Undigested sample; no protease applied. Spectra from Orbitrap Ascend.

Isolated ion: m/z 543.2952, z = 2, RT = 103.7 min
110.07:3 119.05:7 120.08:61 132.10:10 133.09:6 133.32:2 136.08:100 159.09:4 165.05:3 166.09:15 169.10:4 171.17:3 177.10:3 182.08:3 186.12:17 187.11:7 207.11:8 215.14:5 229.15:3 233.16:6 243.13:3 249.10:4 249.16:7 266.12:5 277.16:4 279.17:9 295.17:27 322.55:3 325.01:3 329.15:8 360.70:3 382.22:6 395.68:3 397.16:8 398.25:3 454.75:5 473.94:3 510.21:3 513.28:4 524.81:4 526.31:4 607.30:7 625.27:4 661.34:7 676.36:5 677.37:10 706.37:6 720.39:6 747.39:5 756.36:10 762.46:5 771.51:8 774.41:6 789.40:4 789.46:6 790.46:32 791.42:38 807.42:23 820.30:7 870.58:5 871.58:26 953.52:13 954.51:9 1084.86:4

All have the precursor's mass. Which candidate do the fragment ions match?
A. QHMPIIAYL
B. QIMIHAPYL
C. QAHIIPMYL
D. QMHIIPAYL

A fits best. b and y ions matched: 8 for A, 3 for B, 3 for C and 6 for D.

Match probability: 98%
Peak identities: imm(Y) 136.08, b7+ 791.42, y2+ 295.17, y1+ 132.10, b3+ 397.16, b5+ 607.30, b6+ 720.39, b2+ 266.12, y2-H2O+ 277.16, b2-NH3+ 249.10, b6++ 360.70, imm(H) 110.07